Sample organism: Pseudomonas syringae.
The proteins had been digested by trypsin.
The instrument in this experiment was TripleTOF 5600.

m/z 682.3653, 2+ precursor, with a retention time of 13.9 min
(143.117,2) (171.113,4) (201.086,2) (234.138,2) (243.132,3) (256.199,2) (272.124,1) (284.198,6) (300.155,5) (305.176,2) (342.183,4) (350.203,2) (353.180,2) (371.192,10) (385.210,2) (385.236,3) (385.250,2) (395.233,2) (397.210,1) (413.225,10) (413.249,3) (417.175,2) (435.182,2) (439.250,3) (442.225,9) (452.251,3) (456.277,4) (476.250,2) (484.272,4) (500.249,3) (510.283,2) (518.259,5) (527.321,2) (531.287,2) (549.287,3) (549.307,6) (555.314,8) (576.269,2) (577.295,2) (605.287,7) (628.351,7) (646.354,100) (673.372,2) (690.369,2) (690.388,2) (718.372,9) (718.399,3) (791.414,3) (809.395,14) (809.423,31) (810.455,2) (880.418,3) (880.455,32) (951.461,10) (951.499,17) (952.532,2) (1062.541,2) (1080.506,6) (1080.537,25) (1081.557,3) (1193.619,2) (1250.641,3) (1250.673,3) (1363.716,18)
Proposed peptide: IGIEAAYPPFASK
Assignment confidence: 0.99
Modifications: none
Elemental formula: C65H98N14O18
Precursor mass error: -1.7 ppm
Intensity explained: 70%
Cleavages seen: 10 of 12
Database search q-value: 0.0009
Stretches of unproven order: A11-K13
Interpreted peaks:
m/z 143.117: a2+
m/z 171.113: b2+
m/z 201.086: internal EA
m/z 243.132: internal IE
m/z 256.199: a3+
m/z 272.124: internal EAA
m/z 284.198: b3+
m/z 300.155: internal GIE
m/z 305.176: y3+
m/z 342.183: internal PPF
m/z 371.192: internal GIEA
m/z 385.210: internal IEAA
m/z 395.233: b4-H2O+
m/z 452.251: y4+
m/z 476.250: y9++
m/z 484.272: b5+
m/z 500.249: internal PPFAS
m/z 527.321: a6+
m/z 531.287: y5-H2O+
m/z 549.307: y5+
m/z 555.314: b6+
m/z 628.351: y6-H2O+
m/z 646.354: y6+
m/z 673.372: prec-H2O++
m/z 718.372: b7+
m/z 791.414: y7-H2O+
m/z 809.423: y7+
m/z 880.455: y8+
m/z 951.499: y9+
m/z 1062.541: y10-H2O+
m/z 1080.537: y10+
m/z 1193.619: y11+
m/z 1250.641: y12+